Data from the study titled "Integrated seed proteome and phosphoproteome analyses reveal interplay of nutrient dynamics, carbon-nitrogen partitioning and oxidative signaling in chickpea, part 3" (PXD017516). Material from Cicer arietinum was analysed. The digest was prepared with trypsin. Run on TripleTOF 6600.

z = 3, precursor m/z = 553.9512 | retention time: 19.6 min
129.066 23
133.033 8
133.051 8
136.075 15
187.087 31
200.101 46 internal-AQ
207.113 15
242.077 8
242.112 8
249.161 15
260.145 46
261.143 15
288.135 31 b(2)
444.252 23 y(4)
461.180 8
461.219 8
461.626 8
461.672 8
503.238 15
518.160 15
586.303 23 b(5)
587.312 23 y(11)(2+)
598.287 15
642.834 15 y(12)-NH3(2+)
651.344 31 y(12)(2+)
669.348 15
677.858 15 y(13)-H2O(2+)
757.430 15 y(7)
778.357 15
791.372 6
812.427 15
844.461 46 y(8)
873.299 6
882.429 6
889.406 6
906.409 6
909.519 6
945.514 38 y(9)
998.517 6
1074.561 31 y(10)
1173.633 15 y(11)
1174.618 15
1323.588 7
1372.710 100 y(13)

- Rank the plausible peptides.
  TWAQVETSGQKPTAR
P(correct): 99%
Close rivals: n/a

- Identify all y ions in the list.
  y4, y7, y8, y9, y10, y11, y12 and y13.